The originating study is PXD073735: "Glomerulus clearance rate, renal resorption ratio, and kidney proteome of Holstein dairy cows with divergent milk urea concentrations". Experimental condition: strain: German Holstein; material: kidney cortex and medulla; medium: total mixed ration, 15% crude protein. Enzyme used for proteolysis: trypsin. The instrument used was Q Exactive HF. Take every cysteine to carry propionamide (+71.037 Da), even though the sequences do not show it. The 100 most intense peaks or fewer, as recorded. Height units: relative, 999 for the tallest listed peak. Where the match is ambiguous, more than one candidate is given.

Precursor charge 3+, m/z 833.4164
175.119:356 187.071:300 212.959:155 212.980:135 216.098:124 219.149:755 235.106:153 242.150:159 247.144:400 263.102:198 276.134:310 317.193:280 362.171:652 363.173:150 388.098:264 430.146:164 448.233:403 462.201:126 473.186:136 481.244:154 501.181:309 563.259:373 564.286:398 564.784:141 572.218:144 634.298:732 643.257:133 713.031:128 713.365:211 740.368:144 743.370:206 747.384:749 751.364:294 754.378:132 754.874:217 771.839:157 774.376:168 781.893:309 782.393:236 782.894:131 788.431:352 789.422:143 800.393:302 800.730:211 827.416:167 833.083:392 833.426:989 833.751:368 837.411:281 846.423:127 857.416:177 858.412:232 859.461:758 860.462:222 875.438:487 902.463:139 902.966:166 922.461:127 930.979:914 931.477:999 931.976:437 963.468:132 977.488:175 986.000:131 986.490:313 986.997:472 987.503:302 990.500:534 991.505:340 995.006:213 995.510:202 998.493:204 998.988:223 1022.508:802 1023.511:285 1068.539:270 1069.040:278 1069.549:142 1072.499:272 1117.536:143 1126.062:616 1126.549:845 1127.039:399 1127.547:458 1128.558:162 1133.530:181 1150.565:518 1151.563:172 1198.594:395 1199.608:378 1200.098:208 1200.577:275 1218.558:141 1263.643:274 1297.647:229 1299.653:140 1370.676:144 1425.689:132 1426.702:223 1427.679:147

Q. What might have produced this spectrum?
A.
1. QFGEPLANSQYLQFQLADMAAR (0.90)

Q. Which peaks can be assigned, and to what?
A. 175.119 y1; 317.193 y3; 448.233 y4; 563.259 y5; 634.298 y6; 747.384 y7; 875.438 y8; 1022.508 y9; 1150.565 y10; 1263.643 y11; 1426.702 y12; 276.134 b2; 462.201 b4; 743.370 b7; 857.416 b8; 1072.499 b10; 858.412 y8-NH3; 1133.530 y10-NH3; 1023.511 y9 13C; 1151.563 y10 13C

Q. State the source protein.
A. Isobutyryl-CoA dehydrogenase, mitochondrial (ACAD8, Q0NXR6), residues 305 to 326.

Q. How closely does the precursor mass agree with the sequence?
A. Theoretical m/z 833.4093; mass error +8.6 ppm.

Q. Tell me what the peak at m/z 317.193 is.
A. m/z 317.193 is labelled y3, which refers to the last 3 residues (AAR), charge 1+.